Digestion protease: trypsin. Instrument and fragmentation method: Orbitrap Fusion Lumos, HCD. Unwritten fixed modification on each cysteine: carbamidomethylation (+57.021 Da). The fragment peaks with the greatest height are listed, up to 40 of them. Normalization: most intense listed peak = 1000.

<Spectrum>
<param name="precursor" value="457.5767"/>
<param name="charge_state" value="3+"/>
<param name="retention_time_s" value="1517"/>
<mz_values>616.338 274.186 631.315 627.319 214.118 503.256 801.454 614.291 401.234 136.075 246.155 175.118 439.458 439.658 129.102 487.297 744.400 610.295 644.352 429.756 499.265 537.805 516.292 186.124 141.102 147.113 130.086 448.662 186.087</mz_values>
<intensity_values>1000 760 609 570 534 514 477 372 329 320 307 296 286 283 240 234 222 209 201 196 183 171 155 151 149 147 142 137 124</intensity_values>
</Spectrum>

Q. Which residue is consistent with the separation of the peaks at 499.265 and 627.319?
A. Spacing 128.054 -> glutamine (Q), residue mass 128.059.

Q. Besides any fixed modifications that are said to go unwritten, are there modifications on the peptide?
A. Yes, it carries a diglycine remnant of ubiquitin on K2.

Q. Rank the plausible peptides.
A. {"AK[+114.0429]AGGQLQNDVR": "99%"}

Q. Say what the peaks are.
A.
y(1)	175.118
int GQ	186.087
y(2)	274.186
b(5)	499.265
y(4)	503.256
b(6)-NH3	610.295
y(5)-NH3	614.291
b(6)	627.319
y(5)	631.315
y(6)	744.400

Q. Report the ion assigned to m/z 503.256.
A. The identity of the m/z 503.256 peak is y(4): the last 4 residues (NDVR), charge 1+.

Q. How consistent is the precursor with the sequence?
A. Error in ppm: +1.5 (calculated m/z 457.5760).

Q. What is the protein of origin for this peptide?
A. Nebulin-related-anchoring protein (Nrap, Q80XB4), residues 214 to 225.

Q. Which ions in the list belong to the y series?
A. y1, y2, y4, y5 and y6.